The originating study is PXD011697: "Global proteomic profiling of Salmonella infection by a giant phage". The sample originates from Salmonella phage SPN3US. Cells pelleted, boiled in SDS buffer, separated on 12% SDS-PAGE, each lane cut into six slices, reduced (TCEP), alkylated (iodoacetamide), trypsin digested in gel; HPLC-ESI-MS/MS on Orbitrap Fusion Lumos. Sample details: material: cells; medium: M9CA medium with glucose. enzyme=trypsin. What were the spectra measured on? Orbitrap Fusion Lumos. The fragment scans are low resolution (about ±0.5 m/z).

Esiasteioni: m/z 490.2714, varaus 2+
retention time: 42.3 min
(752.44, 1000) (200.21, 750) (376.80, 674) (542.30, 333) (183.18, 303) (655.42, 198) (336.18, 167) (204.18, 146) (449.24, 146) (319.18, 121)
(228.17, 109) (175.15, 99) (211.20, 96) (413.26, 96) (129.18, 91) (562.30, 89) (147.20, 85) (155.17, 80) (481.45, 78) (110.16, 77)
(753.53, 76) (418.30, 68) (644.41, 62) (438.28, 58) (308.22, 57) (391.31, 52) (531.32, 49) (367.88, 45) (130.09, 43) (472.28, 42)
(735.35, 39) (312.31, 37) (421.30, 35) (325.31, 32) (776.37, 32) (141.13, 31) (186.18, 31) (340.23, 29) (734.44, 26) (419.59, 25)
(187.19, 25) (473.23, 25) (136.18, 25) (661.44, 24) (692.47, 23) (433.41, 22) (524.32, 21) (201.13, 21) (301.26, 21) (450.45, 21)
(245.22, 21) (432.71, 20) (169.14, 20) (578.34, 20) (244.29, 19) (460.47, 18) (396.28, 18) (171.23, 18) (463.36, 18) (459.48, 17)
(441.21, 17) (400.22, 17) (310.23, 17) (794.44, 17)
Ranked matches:
#1 NLPIETHR, 99%
Modifications: none | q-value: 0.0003 | Source protein: Uncharacterized protein (SPN3US_0030, G5DEC3) | Species: Salmonella phage | Measured neutral mass: 978.528 Da | Residues whose order the peaks leave open: none
Labelled peaks: 175.15 -> y1+ +R | 312.31 -> y2+ +H | 413.26 -> y3+ +T | 542.30 -> y4+ +E | 655.42 -> y5+ +I | 752.44 -> y6+ +P | 376.80 -> y6++ | 433.41 -> y7++ +L | 228.17 -> b2+ +NL | 325.31 -> b3+ +P | 438.28 -> b4+ +I | 524.32 -> y4-H2O+ | 319.18 -> y5-H2O++ | 734.44 -> y6-H2O+ | 735.35 -> y6-NH3+ | 211.20 -> b2-NH3+ | 308.22 -> b3-NH3+ | 421.30 -> b4-NH3+ | 200.21 -> a2+ | 110.16 -> H immonium | 753.53 -> y6+ M+1